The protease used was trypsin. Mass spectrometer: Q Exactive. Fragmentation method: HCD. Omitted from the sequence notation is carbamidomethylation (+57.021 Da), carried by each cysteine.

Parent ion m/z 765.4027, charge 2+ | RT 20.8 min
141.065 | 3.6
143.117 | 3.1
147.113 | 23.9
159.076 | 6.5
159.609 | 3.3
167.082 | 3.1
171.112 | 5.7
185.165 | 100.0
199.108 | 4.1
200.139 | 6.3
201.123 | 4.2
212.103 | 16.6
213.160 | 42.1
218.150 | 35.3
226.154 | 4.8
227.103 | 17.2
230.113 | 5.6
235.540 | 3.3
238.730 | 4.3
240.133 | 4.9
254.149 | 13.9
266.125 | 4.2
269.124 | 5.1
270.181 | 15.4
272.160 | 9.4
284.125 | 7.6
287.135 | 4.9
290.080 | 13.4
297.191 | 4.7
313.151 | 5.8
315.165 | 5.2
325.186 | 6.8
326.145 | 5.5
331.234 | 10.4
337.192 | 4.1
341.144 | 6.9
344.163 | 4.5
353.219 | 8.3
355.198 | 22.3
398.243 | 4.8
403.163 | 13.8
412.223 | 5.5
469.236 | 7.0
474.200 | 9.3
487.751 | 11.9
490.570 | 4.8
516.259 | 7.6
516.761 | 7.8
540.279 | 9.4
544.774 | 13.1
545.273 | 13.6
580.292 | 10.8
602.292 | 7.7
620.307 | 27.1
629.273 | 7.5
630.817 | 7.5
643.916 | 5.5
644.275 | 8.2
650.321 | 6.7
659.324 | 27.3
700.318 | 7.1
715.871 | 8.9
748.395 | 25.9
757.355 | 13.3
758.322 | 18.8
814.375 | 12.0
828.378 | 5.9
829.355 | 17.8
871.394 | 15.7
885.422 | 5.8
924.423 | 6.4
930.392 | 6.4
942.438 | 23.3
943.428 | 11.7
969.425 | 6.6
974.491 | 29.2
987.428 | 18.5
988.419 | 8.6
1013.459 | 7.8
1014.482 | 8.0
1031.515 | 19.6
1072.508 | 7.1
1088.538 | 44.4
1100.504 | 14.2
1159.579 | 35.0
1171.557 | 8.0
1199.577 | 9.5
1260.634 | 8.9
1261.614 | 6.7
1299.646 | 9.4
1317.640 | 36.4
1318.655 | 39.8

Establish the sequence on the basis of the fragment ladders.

At charge 2+, a precursor m/z of 765.4027 gives a neutral mass of 1528.791 Da.

y series, reading in from the C-terminus, initial value water plus a proton (19.018):
y1 147.113: +128.095 = K
y2 218.150: +71.037 = A
y3 331.234: +113.084 = L/I
y5 620.307: +289.073 = a gap that fits C(+57.02) + E (order open)
y6 748.395: +128.088 = K
y8 974.491: +226.096 = a gap that fits E + P (order open)
y9 1031.515: +57.024 = G
y10 1088.538: +57.023 = G
y11 1159.579: +71.041 = A
y12 1260.634: +101.055 = T
y13 1317.640: +57.006 = G
How far from the last y ion to MH+? 212.16 = a gap that fits L/I + V (order open)

b ladder, starting at 1.007 for a proton, read from the N-terminus:
b2 213.160: +212.153 = a gap that fits L/I + V (order open)
b3 270.181: +57.021 = G
b(n) 1199.577: +929.396 = unidentified residues
From the end of the b ladder to the whole peptide (MH+, less water): 312.21 = a gap consistent with R + R

Sequence with mass gaps: [212.153]GTAGG[226.096]K[289.073]LAK. Each L may be isoleucine.

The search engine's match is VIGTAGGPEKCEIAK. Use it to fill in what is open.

VI weighs 212.152, for the gap of 212.153.
PE weighs 226.095, for the gap of 226.096.
C(cam)E weighs 289.073, for the gap of 289.073.
Peptide mass: 1528.792 Da (calculated).

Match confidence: 99%
Matched peaks:
- internal GT-H2O, 141.065
- internal IG-CO, 143.117
- y1, 147.113
- internal GT, 159.076
- internal IG, 171.112
- a2, 185.165
- internal PE-CO, 199.108
- y2-H2O, 200.139
- y2-NH3, 201.123
- internal GGP, 212.103
- b2, 213.160
- y2, 218.150
- internal PE, 227.103
- internal GTA, 230.113
- internal IGT-H2O, 254.149
- b3, 270.181
- internal IGT, 272.160
- internal GPE, 284.125
- internal GTAG, 287.135
- internal CE, 290.080
- y3, 331.234
- internal GGPE, 341.144
- b4-H2O, 353.219
- internal PEK, 355.198
- internal CEI, 403.163
- internal CEIA, 474.200
- y8++, 487.751
- y9++, 516.259
- y9++ iso1, 516.761
- y10++, 544.774
- y10++ iso1, 545.273
- y11++, 580.292
- y5-H2O, 602.292
- y5, 620.307
- y12++, 630.817
- y13-H2O++, 650.321
- y13++, 659.324
- y14++, 715.871
- y6, 748.395
- internal PEKCEI, 757.355
- y8, 974.491
- y9-NH3, 1014.482
- y9, 1031.515
- y10, 1088.538
- y11, 1159.579
- b12, 1199.577
- y12, 1260.634
- y13-H2O, 1299.646
- y13, 1317.640
- y13 iso1, 1318.655